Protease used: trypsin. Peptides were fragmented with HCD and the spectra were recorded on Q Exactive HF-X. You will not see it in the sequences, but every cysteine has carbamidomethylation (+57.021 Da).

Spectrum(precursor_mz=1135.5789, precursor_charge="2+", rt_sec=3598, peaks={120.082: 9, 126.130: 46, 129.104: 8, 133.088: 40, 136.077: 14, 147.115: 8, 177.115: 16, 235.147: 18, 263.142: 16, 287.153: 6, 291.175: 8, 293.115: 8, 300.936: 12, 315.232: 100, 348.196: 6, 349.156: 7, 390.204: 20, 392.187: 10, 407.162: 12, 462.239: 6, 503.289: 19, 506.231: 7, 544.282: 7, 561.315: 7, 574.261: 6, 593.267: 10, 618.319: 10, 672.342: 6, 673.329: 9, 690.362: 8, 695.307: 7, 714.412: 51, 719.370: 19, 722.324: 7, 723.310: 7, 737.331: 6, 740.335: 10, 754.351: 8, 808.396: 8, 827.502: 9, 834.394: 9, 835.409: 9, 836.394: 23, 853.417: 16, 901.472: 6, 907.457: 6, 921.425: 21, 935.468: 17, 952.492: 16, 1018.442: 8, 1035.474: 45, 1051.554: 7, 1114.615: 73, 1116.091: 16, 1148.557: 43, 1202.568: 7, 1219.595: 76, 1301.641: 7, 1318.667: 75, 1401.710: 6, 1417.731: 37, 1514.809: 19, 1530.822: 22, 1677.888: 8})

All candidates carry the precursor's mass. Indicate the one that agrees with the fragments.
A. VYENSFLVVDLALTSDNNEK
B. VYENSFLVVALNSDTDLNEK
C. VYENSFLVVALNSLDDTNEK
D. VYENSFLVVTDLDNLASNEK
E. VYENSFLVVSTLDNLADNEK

Result: B, VYENSFLVVALNSDTDLNEK.

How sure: high, 99%
Fragment matches: 120.082 F immonium, 129.104 y(1)-H2O, 136.077 Y immonium, 147.115 y(1), 235.147 a(2), 263.142 b(2), 293.115 int YE, 348.196 int SFL, 349.156 int NSF, 390.204 y(3), 392.187 b(3), 407.162 int YEN, 462.239 int NSFL, 503.289 y(4), 506.231 b(4), 593.267 b(5), 618.319 y(5), 719.370 y(6), 722.324 b(6)-H2O, 723.310 b(6)-NH3, 740.335 b(6), 834.394 y(7), 835.409 b(7)-H2O, 836.394 b(7)-NH3, 853.417 b(7), 921.425 y(8), 935.468 b(8)-NH3, 952.492 b(8), 1018.442 y(9)-NH3, 1035.474 y(9), 1051.554 b(9), 1148.557 y(10), 1202.568 y(11)-NH3, 1219.595 y(11), 1301.641 y(12)-NH3, 1318.667 y(12), 1417.731 y(13), 1530.822 y(14), 1677.888 y(15)